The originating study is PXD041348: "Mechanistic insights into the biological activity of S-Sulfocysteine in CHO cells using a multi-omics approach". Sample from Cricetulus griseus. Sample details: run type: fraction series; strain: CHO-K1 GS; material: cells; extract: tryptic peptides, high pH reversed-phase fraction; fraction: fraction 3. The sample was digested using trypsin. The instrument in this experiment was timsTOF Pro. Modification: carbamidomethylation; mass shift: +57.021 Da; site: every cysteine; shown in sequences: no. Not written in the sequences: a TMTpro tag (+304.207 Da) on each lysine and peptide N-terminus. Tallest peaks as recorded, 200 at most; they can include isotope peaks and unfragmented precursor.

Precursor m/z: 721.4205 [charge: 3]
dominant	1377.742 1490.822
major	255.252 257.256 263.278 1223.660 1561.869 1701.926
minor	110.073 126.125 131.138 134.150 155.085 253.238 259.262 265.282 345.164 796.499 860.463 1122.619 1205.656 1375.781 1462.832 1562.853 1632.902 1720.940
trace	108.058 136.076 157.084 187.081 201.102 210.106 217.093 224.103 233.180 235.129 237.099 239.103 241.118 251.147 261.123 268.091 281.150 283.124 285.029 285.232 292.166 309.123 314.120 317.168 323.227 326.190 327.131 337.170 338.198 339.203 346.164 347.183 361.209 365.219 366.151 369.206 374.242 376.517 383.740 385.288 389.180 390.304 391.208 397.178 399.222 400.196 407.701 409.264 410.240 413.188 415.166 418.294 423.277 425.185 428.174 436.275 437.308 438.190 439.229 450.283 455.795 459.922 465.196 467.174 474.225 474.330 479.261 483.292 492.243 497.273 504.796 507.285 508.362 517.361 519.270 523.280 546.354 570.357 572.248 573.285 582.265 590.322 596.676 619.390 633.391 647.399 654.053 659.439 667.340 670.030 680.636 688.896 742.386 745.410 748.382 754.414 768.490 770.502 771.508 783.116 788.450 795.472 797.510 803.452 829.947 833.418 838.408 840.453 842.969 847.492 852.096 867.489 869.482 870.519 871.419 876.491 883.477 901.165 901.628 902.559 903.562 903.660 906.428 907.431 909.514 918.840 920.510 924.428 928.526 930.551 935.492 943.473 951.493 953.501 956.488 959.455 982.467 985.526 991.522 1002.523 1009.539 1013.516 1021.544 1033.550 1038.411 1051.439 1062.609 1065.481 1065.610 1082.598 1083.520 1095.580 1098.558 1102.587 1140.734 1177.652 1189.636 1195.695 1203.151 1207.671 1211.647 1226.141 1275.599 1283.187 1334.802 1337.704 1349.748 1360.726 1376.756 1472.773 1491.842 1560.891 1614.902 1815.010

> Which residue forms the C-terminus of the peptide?
The residue is valine (V).

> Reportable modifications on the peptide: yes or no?
No, none to report.

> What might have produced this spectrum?
LQLHPDGGTPGLAASILVV [0.99]

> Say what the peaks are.
110.073: imm H
126.125: reporter ion
131.138: reporter ion
134.150: reporter ion
251.147: internal LH
327.131: internal PDGG
339.203: internal PGLA
390.304: a1+
410.240: internal PGLAA
418.294: b1+
428.174: internal PDGGT
497.273: internal PGLAAS
504.796: b6++
546.354: b2+
659.439: b3+
796.499: b4+
860.463: b15++
1065.610: b7+
1122.619: b8+
1205.656: b9-H2O+
1223.660: b9+
1349.748: a11+
1360.726: b11-NH3+
1377.742: b11+
1462.832: a12+
1490.822: b12+
1561.869: b13+
1614.902: b14-H2O+
1632.902: b14+
1701.926: b15-H2O+
1815.010: b16-H2O+

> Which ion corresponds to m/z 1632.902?
Identity of m/z 1632.902: b14+ - the first 14 residues (LQLHPDGGTPGLAA), charge 1+.